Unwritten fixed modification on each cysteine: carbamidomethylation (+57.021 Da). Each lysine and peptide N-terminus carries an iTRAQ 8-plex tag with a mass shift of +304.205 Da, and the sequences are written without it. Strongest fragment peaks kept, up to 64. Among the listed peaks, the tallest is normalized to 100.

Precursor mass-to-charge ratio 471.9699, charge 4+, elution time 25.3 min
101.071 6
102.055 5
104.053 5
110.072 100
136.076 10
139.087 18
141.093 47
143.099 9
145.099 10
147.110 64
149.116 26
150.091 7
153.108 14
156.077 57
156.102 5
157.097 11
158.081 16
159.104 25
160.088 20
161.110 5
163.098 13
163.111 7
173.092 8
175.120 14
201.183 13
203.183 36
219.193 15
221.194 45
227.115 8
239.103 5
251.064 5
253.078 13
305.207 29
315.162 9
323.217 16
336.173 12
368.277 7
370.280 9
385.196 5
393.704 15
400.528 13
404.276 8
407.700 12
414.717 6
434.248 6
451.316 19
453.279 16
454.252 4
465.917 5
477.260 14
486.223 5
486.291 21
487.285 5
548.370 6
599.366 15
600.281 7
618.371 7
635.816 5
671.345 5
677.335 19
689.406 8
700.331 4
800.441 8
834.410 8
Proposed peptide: GDHGYHLDAEMQAH, high, 99%
Mods: only the fixed ones; Molecular formula: C73[13C]7H117N24[15N]O26S; Monoisotopic mass: 1883.8527 Da; Error: -1.2 ppm; Cleavages seen: 8 of 13; Protein match: Endoplasmic reticulum transmembrane protein (C7M84_006418, A0A423TF23); Neutral mass: 1883.850 Da; Stretches of unproven order: G1-D2, H3-G4, H6-D8, M11-Q12
Peaks accounted for:
- immonium Q, 101.071
- immonium E, 102.055
- immonium M, 104.053
- immonium H, 110.072
- immonium Y, 136.076
- y1, 156.077
- y2, 227.115
- b4^2+, 336.173
- b8^3+, 400.528
- b2, 477.260
- b8^2+, 600.281
- b9^2+, 635.816
- b4, 671.345
- b10^2+, 700.331
- b5, 834.410

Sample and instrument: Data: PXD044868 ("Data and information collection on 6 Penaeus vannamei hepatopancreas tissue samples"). Sample organism: Penaeus vannamei. Experimental condition: material: hepatopancreas; treatment: white spot syndrome virus infection; time: 12 h post infection. Peptides were generated by digestion with trypsin. For these measurements the instrument was Q Exactive HF.